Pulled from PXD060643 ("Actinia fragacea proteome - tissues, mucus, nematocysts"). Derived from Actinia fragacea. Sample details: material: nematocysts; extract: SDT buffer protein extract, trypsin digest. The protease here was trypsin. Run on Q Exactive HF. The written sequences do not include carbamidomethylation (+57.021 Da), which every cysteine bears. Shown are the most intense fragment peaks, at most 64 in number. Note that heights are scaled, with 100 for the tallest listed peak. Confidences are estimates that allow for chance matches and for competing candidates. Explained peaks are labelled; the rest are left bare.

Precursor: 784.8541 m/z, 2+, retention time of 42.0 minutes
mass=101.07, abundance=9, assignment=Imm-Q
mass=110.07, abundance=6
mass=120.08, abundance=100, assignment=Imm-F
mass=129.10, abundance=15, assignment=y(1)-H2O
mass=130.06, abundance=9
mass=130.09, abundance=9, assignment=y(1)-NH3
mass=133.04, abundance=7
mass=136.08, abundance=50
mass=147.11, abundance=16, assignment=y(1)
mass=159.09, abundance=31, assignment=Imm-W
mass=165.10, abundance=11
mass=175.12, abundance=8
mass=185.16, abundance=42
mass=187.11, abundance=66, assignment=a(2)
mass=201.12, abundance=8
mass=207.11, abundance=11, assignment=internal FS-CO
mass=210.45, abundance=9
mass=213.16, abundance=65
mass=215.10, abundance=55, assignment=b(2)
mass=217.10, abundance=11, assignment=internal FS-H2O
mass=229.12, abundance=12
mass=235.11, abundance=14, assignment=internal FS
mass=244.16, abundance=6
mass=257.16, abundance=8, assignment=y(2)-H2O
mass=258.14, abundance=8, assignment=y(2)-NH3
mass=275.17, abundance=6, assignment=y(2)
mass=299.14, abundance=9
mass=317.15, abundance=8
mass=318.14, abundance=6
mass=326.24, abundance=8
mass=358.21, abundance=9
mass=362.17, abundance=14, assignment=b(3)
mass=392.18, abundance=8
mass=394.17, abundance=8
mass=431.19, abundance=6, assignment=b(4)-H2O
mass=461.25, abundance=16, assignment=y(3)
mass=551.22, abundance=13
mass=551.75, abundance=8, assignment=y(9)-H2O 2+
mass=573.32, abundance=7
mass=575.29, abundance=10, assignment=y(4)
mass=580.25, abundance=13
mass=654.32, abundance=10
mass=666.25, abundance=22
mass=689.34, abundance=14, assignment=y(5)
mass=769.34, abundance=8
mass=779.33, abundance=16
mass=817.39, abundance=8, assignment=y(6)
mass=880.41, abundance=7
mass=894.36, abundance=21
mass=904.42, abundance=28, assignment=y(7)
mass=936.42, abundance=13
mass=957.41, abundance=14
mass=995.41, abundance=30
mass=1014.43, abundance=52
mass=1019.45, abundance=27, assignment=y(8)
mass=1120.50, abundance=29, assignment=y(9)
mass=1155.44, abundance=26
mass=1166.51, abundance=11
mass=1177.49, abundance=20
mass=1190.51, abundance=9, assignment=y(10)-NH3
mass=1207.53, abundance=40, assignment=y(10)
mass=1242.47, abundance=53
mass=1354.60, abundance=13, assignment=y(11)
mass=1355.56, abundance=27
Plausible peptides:
- DVFSTDSQNNWQK, probability 99%
Modifications: none
Chemical formula: C67H97N19O25
Monoisotopic mass: 1567.6903 Da
Precursor error: +2.1 ppm
Bonds covered: 11 of 12
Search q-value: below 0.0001
Measured neutral mass: 1567.694 Da